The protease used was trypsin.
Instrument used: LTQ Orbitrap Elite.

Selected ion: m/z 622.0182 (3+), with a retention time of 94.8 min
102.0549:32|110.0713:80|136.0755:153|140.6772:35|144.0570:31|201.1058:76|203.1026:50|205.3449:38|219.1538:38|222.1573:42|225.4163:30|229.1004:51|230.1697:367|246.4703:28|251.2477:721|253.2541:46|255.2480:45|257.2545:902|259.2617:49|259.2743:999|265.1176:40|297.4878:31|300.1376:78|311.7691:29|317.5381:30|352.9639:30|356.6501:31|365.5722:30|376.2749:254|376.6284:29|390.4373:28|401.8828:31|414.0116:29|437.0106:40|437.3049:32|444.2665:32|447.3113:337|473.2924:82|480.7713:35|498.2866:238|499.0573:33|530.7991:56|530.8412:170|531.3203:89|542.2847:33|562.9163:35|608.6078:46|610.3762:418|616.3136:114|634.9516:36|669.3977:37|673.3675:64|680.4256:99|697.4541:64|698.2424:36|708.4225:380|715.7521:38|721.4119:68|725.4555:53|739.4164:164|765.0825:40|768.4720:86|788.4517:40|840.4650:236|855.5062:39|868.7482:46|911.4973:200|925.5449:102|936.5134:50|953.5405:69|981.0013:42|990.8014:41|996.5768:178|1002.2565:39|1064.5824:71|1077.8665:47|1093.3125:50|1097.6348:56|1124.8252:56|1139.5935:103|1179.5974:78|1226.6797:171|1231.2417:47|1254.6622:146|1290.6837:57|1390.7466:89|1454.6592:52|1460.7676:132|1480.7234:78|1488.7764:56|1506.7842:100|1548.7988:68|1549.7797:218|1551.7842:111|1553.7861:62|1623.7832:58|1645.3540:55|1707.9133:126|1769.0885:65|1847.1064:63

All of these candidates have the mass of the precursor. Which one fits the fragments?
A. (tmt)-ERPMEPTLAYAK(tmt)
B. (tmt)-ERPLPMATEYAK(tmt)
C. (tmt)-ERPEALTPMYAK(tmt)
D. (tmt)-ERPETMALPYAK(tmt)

(B)
For the b and y ions, the match counts are 5 for A, 11 for B, 6 for C and 5 for D.

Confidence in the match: 98%
Peaks accounted for:
610.38: y3
708.42: b4-NH3
230.17: tag ion
447.31: y2
376.27: y1
498.29: b2-NH3
840.47: y5
911.50: y6
1226.68: a9
739.42: y4
136.08: imm(Y)
1254.66: b9
1460.77: a11
1139.59: y8
925.54: a6
300.14: internal-PMA
953.54: b6
721.41: y4-H2O
697.45: a4
1488.78: b11
725.46: b4
936.51: b6-NH3
102.05: imm(E)